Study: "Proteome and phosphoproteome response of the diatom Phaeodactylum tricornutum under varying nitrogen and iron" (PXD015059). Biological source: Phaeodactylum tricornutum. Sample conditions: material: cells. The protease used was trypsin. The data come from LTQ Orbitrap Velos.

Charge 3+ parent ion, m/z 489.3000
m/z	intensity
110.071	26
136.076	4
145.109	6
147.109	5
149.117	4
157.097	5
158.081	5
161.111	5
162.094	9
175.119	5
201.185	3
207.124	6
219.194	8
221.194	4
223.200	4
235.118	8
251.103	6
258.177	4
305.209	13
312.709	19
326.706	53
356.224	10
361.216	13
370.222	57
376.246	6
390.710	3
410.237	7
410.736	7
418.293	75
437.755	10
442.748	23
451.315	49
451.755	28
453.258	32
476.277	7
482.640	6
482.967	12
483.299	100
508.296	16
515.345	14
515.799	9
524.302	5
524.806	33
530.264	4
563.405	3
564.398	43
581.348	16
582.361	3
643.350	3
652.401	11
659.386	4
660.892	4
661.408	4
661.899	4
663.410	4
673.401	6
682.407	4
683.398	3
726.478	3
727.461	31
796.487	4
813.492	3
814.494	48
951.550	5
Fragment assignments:
m/z 110.071: immonium H
m/z 136.076: immonium Y
m/z 207.124: PH-CO internal
m/z 235.118: PH internal
m/z 251.103: SY internal
m/z 305.209: whole tag
m/z 326.706: b3++
m/z 361.216: b4-H2O++
m/z 370.222: b4++
m/z 418.293: b1
m/z 442.748: b5-H2O++
m/z 451.315: y1
m/z 451.755: b5++
m/z 476.277: y5++
m/z 483.299: p-H2O+++
m/z 508.296: b6++
m/z 515.345: b2
m/z 515.799: y6-H2O++
m/z 524.806: y6++
m/z 564.398: y2
m/z 652.401: b3
m/z 727.461: y3
m/z 796.487: y4-H2O
m/z 814.494: y4
m/z 951.550: y5
Interpretation: (+304.21)-IPHSYLK(+304.21) (prob. 99%)
Chemical formula: C55[13C]14H112N16[15N]2O16; Theoretical neutral mass: 1464.8914 Da; Error: -9.0 ppm; Share of listed intensity explained: 73%; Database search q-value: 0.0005; Observed mass: 1464.878 Da; Order not fixed by the main ion series: none